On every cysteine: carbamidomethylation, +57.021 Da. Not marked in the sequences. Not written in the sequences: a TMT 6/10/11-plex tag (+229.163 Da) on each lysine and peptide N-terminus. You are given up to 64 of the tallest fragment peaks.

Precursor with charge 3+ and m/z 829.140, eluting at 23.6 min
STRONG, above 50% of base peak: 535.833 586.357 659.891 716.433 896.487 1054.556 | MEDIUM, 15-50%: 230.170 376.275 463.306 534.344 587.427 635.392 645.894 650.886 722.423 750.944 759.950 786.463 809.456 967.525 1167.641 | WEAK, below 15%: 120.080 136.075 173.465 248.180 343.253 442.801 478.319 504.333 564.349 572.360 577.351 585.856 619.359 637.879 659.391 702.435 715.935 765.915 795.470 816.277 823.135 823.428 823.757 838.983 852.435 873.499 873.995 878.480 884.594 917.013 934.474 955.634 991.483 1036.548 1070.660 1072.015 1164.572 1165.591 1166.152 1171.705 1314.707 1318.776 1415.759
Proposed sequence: KPSIADTFISASSSTASK
Assignment confidence: high, 99%
Modified residues: only the fixed ones
Share of listed intensity explained: 84%
Cleavages seen: 15 of 17
Protein: nicotinate phosphoribosyltransferase (CTHT_0058370, G0SCT6)
Species: Chaetomium thermophilum
Precursor neutral mass: 2484.398 Da
Residues the ladder does not order: P2-I4
Matched peaks: 120.080 (F immonium), 230.170 (intact tag), 376.275 (y1), 442.801 (b4^2), 463.306 (y2), 478.319 (b5^2), 534.344 (y3), 535.833 (b6^2), 577.351 (b7-H2O^2), 586.357 (b7^2), 587.427 (b1), 635.392 (y4), 650.886 (b8-H2O^2), 659.891 (b8^2), 716.433 (b9^2), 722.423 (y5), 750.944 (b10-H2O^2), 759.950 (b10^2), 786.463 (b11-H2O^2), 795.470 (b11^2), 809.456 (y6), 823.135 (prec-H2O^3), 838.983 (b12^2), 873.499 (b13-H2O^2), 873.995 (b13-H2O^2 iso1), 878.480 (y7-H2O), 884.594 (b4), 896.487 (y7), 917.013 (b14-H2O^2), 955.634 (b5), 967.525 (y8), 1036.548 (y9-H2O), 1054.556 (y9), 1070.660 (b6), 1167.641 (y10), 1171.705 (b7), 1314.707 (y11), 1318.776 (b8), 1415.759 (y12)

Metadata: The biological source of the sample is Thermochaetoides thermophila. Recorded for this sample: strain: CGMCC 3.17990; material: mycelium; medium: CCM medium; time: 3 days growth; temperature: 30, 50 and 55 °C mixed in one TMT set; fraction: 6. The proteins had been digested by trypsin. How were the spectra acquired? On Q Exactive Plus, using HCD.